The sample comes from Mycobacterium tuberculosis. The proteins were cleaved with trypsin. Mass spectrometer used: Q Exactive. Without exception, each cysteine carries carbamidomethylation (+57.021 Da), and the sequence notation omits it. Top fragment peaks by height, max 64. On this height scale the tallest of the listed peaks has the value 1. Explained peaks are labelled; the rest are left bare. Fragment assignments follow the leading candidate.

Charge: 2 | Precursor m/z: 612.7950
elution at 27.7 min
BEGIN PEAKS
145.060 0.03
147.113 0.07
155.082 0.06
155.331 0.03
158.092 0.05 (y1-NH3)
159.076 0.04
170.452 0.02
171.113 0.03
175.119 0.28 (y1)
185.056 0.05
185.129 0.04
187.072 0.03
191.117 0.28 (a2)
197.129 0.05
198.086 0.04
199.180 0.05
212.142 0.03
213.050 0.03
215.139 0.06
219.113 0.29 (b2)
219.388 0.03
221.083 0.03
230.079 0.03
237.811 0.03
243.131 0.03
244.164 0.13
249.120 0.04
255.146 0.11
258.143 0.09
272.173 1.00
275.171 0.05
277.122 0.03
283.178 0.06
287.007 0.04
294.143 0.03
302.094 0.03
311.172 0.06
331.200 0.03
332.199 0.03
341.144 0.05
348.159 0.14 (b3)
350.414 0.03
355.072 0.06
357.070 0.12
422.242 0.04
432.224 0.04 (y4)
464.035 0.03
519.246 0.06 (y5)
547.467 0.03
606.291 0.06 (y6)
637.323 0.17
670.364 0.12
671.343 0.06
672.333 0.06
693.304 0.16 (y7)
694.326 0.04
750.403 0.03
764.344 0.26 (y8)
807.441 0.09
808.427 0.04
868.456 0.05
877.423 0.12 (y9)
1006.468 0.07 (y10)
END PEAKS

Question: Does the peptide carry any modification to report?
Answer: No modification to report.

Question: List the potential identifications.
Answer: AFEIASSSGAER
P(correct): 99%
Next best: n/a

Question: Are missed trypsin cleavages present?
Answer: No missed sites.